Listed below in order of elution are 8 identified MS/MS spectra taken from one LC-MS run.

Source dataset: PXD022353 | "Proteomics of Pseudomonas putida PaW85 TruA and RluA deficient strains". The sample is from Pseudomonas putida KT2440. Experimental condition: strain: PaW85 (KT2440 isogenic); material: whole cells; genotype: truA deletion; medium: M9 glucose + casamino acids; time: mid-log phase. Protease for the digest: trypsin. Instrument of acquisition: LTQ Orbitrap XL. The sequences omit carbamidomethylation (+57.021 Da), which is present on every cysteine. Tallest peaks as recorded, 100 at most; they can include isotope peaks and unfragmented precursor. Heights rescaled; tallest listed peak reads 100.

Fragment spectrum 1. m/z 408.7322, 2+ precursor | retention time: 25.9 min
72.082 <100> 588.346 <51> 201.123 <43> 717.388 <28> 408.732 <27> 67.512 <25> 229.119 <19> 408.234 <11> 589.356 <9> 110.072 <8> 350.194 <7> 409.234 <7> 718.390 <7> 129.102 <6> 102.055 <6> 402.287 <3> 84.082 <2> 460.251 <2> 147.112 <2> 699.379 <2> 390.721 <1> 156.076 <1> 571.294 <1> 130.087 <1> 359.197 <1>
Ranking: {"VEADRVK": "almost certain"}
Modifications: none | Calculated monoisotopic mass: 815.4501 Da | Matched intensity: 84% | Taxon: Pseudomonas putida | Residues the ladder does not order: A3-D4, R5-V6
Explained peaks:
147.112 y1
402.287 y3
588.346 y5
717.388 y6
359.197 y6²⁺
229.119 b2
129.102 y1-H2O
130.087 y1-NH3
699.379 y6-H2O
350.194 y6-H2O²⁺
201.123 a2
408.732 precursor²⁺
72.082 imm. V
84.082 imm. K-NH3
102.055 imm. E
409.234 precursor²⁺ 13C
718.390 y6 13C

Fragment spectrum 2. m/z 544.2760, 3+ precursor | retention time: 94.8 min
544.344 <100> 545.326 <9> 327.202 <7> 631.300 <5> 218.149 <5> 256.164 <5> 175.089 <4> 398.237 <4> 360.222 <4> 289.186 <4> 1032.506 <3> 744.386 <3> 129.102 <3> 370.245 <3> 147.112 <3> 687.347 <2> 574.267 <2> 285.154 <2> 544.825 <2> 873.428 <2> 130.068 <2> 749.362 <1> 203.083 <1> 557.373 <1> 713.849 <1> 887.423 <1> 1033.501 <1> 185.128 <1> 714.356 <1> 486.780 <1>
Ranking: {"KCGVELAEIDQSGPK": "highly likely"}
Modifications: only the fixed ones | Calculated monoisotopic mass: 1629.8032 Da | Matched intensity: 12% | Taxon: Pseudomonas putida | Residues the ladder does not order: K1-E5, D10-P14
Explained peaks:
147.112 y1
631.300 y6
744.386 y7
873.428 y8
574.267 b5
687.347 b6
887.423 b8
129.102 y1-H2O

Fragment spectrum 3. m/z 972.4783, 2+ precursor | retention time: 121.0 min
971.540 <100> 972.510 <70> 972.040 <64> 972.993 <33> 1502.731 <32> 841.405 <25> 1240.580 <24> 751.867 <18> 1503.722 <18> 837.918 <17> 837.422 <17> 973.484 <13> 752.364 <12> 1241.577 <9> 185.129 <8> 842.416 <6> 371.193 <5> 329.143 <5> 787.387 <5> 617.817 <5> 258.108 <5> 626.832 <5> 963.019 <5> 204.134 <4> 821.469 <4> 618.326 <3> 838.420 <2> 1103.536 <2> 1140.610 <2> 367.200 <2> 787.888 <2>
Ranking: {"LAADAPLNEAHPETFYGK": "highly likely"}
Modifications: none | Calculated monoisotopic mass: 1942.9425 Da | Matched intensity: 27% | Taxon: Pseudomonas putida | Residues the ladder does not order: L1-A2, A3-D4, P6-H11, P12-F15, G17-K18
Explained peaks:
204.134 y2
367.200 y3
841.405 y7
1502.731 y13
751.867 y13²⁺
787.387 y14²⁺
185.129 b2
371.193 b4
258.108 int. AAD
329.143 int. AADA
752.364 y13²⁺ 13C
787.888 y14²⁺ 13C
1503.722 y13 13C

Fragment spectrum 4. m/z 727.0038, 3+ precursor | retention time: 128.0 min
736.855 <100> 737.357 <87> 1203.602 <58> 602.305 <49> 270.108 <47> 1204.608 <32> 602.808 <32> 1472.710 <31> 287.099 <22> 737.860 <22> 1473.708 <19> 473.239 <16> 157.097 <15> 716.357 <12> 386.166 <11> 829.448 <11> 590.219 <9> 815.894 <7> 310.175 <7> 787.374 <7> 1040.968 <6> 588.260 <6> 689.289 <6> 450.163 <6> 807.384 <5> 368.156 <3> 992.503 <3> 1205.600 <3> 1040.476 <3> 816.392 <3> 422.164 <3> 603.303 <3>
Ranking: {"VGGGDYGTPGDPNYIKDYYK": "almost certain"}
Modifications: none | Calculated monoisotopic mass: 2177.9906 Da | Matched intensity: 95% | Taxon: Pseudomonas putida | Residues the ladder does not order: G3-D5, P9-D11, P12-N13, Y19-K20
Explained peaks:
310.175 y2
473.239 y3
588.260 y4
716.357 y5
829.448 y6
992.503 y7
1203.602 y9
602.305 y9²⁺
1472.710 y12
736.855 y12²⁺
787.374 y13²⁺
815.894 y14²⁺
1040.476 y19²⁺
157.097 b2
386.166 b5
807.384 y14-NH3²⁺
368.156 b5-H2O
689.289 b8-H2O
270.108 int. PGD
287.099 int. GGGD
602.808 y9²⁺ 13C
737.357 y12²⁺ 13C
737.860 y12²⁺ 13C2
816.392 y14²⁺ 13C
1204.608 y9 13C
1473.708 y12 13C

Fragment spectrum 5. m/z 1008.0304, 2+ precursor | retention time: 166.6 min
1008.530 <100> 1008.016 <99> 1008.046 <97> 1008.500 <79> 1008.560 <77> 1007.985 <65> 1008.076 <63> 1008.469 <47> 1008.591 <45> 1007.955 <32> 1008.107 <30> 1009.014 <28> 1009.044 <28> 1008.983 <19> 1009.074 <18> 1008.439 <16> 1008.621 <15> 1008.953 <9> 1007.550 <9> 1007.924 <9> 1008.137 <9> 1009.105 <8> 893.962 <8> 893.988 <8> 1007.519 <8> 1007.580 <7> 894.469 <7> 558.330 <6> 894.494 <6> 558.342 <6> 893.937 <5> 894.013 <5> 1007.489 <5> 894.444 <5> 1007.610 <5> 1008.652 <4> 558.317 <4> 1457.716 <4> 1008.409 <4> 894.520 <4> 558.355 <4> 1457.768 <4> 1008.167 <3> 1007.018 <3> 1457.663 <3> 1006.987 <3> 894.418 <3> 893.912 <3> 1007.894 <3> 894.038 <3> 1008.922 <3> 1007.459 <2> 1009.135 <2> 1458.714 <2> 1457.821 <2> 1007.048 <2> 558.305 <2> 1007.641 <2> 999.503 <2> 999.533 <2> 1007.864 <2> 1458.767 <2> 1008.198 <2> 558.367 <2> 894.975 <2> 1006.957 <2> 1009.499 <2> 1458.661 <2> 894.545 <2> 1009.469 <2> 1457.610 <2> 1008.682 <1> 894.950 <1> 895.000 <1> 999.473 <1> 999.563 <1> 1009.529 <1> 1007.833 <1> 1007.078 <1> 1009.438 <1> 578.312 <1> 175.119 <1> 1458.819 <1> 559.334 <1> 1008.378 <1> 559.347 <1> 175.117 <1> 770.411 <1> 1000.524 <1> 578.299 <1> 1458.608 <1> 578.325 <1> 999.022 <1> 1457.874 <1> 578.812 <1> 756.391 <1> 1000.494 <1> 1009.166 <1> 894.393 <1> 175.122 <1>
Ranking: {"VELREELFASAPDAAALGR": "highly likely"}
Modifications: none | Calculated monoisotopic mass: 2014.0484 Da | Matched intensity: 2% | Taxon: Pseudomonas putida | Residues the ladder does not order: V1-E2, L3-E6, L7-F8, A9-A11, P12-D13, A14-G18
Explained peaks:
175.119 y1
558.330 y6
770.411 y8
999.533 y11
893.988 y17²⁺
756.391 b6
1457.716 b13
999.503 b8-NH3
999.022 precursor-H2O²⁺

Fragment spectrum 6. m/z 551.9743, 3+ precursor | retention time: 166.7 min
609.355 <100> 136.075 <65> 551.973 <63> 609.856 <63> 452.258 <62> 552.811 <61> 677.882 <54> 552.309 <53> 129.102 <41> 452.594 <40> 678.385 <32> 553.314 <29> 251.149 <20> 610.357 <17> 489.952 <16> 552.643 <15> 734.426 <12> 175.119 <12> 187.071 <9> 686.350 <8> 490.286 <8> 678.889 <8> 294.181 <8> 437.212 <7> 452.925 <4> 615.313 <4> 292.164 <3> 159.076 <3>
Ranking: {"GELHLSVLIETMRR": "highly likely"}
Modifications: none | Calculated monoisotopic mass: 1652.9032 Da | Matched intensity: 73% | Taxon: Pseudomonas putida | Residues the ladder does not order: G1-E2, L5-R13
Explained peaks:
175.119 y1
609.355 y10²⁺
677.882 y11²⁺
452.258 y11³⁺
734.426 y12²⁺
489.952 y12³⁺
187.071 b2
437.212 b4
159.076 a2
551.973 precursor³⁺
251.149 int. LH
452.594 y11³⁺ 13C
452.925 y11³⁺ 13C2
490.286 y12³⁺ 13C
552.309 precursor³⁺ 13C
552.643 precursor³⁺ 13C2
609.856 y10²⁺ 13C
610.357 y10²⁺ 13C2
678.385 y11²⁺ 13C
678.889 y11²⁺ 13C2

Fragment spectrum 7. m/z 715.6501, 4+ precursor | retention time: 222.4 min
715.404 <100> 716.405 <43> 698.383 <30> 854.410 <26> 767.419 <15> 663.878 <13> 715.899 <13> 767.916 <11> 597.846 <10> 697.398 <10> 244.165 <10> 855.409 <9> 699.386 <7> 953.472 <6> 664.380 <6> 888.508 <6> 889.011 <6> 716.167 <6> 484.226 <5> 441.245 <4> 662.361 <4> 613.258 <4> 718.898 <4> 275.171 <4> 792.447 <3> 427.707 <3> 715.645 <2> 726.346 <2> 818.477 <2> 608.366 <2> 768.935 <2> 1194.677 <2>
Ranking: {"LGLEHVLLVSHQPLVGTLVGALEHGDR": "highly likely"}
Modifications: none | Calculated monoisotopic mass: 2858.5767 Da | Matched intensity: 34% | Taxon: Pseudomonas putida | Residues the ladder does not order: L1-Q12, G16-L18, G20-A21, H24-R27
Explained peaks:
484.226 y4
613.258 y5
726.346 y6
854.410 y8
427.707 y8²⁺
953.472 y9
662.361 y13²⁺
718.898 y14²⁺
767.419 y15²⁺
663.878 b12²⁺
768.935 b14²⁺
818.477 b15²⁺
888.508 b17-H2O²⁺
715.645 precursor⁴⁺
664.380 b12²⁺ 13C
767.916 y15²⁺ 13C
855.409 y8 13C
889.011 b17-H2O²⁺ 13C

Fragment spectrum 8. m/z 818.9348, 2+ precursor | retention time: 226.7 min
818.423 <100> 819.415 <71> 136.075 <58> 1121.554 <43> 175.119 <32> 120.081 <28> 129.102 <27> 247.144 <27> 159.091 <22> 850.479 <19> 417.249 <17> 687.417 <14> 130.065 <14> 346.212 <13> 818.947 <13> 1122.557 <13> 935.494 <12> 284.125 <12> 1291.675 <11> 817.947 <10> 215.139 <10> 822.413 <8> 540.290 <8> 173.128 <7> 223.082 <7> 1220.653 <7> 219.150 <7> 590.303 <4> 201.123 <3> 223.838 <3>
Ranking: {"VFVAVGELESFAAAAR": "highly likely"}
Modifications: none | Calculated monoisotopic mass: 1635.8621 Da | Matched intensity: 34% | Taxon: Pseudomonas putida | Residues the ladder does not order: V1-F2, G6-E7, E9-A15
Explained peaks:
175.119 y1
822.413 y8
935.494 y9
1121.554 y11
1291.675 y13
247.144 b2
346.212 b3
417.249 b4
219.150 a2
120.081 imm. F
1122.557 y11 13C